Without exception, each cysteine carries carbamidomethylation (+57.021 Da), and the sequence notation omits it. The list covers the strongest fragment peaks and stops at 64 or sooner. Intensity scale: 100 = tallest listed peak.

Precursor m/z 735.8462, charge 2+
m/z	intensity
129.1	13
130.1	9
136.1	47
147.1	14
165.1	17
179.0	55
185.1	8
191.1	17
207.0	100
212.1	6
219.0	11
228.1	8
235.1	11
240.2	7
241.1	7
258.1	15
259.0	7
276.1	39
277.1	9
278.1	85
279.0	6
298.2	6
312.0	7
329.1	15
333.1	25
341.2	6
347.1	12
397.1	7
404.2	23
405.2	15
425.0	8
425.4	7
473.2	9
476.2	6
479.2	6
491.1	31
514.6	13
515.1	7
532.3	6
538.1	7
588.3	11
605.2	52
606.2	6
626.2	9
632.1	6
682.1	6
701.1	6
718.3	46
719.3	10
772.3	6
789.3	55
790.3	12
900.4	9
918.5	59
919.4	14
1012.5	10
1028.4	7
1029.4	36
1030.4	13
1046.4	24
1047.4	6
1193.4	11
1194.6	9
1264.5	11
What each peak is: 129.1 y1-H2O, 136.1 immonium Y, 147.1 y1, 179.0 a1, 207.0 b1, 258.1 y2-H2O, 276.1 y2, 278.1 b2, 333.1 y3, 397.1 a3, 404.2 y4, 425.0 b3, 473.2 y5-H2O, 491.1 y5, 588.3 y11-H2O²⁺ or y6-NH3, 605.2 y6, 606.2 y6 isotope, 718.3 y7, 719.3 y7 isotope, 772.3 y8-NH3, 789.3 y8, 790.3 y8 isotope, 900.4 y9-H2O, 918.5 y9, 919.4 y9 isotope, 1028.4 y10-H2O, 1029.4 y10-NH3, 1030.4 y10-NH3 isotope, 1046.4 y10, 1047.4 y10 isotope, 1264.5 y12
Proposed sequence: (+43.01)-YAFQEALNSAGEK, probability 90%
Modifications: carbamylation on the N-terminus | Formula: C64H95N17O23 | Error: -0.6 ppm | Share of listed intensity explained: 75% | Backbone bonds with an ion: 12 of 12 | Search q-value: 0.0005 | Precursor neutral mass: 1469.678 Da | Stretches of unproven order: none

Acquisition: Digestion protease: trypsin. Method used for fragmentation: HCD. The fragment scans are low resolution (about ±0.5 m/z).